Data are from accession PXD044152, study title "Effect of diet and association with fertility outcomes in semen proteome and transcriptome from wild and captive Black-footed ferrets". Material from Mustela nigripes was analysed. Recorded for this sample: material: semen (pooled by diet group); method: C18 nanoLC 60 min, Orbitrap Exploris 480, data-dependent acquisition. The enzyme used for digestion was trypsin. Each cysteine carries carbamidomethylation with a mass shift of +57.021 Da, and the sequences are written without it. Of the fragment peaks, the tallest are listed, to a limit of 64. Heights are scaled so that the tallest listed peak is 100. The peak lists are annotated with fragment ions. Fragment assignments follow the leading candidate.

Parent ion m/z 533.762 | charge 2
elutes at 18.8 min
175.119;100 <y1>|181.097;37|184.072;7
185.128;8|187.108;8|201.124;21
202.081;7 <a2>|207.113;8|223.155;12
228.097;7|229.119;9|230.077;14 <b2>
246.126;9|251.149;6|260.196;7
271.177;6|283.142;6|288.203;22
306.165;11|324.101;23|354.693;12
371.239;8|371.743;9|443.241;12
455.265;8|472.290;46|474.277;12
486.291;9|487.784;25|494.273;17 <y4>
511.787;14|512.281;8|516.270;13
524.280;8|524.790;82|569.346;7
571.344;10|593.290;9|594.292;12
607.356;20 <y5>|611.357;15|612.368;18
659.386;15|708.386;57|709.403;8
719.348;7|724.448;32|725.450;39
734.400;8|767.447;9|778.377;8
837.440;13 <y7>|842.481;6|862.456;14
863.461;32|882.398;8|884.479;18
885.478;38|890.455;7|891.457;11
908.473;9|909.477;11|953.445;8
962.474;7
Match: NDETLTAFR
Probability: 0.99
PTMs: none
Theoretical neutral mass: 1065.5091 Da
Matched intensity: 16%
Bond coverage: 4 of 8
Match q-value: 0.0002
Precursor neutral mass: 1065.509 Da